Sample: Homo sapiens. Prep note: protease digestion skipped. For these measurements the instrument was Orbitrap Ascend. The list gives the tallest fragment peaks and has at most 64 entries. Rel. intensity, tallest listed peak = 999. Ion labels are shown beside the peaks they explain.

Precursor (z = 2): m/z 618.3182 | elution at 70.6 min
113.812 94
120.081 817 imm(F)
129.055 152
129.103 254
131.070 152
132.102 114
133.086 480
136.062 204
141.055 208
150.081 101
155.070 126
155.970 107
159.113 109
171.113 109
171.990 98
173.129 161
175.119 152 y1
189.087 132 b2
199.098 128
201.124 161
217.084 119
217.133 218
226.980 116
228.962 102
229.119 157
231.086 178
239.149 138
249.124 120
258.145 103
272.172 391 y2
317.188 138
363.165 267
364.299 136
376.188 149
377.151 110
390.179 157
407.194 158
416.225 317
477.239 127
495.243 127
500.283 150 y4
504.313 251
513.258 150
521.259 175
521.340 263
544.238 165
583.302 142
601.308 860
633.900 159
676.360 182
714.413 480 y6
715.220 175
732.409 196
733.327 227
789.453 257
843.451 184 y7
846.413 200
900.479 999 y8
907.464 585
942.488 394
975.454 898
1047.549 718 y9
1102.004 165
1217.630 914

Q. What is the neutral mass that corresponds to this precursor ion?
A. 1234.622 Da, from (m/z − 1.00728) × 2.

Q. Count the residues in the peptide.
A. It has 11 residues.

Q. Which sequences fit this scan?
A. STFGELTVEPR (secure, 99%)